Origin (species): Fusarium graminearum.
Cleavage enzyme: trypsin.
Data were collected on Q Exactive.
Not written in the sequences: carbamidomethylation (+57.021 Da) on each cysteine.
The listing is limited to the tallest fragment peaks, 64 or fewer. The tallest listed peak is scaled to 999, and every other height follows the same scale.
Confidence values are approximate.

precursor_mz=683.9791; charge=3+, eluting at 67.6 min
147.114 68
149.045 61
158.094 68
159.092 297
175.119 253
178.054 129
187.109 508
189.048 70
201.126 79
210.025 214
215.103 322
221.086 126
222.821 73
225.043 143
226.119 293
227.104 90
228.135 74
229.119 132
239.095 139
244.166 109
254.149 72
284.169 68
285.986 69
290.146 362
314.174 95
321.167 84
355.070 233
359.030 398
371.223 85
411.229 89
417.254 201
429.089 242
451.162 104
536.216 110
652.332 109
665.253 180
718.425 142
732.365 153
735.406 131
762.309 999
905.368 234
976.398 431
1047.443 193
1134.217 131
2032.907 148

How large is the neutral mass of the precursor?
Taking the proton mass 1.00728 off the m/z and then multiplying by 3 gives 2048.915 Da.

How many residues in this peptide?
Peptide length = 17 residues.

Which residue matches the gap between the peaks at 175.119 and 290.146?
Delta = 115.027; match: aspartate (D) (residue mass 115.027).

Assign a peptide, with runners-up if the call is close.
1) DVVEFLNWAAE[Methyl]PEMDDR (90%)

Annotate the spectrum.
y1-NH3 158.094; Imm-W 159.092; y1 175.119; a2 187.109; internal VE-CO 201.126; b2 215.103; internal PE 227.104; internal LN 228.135; internal VE 229.119; y2 290.146; b3 314.174; y4 536.216; y5 665.253; y6 762.309; y7 905.368; y8 976.398; y9 1047.443

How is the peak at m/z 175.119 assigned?
That's y1 at m/z 175.119, in other words the last residue (R), charge 1+.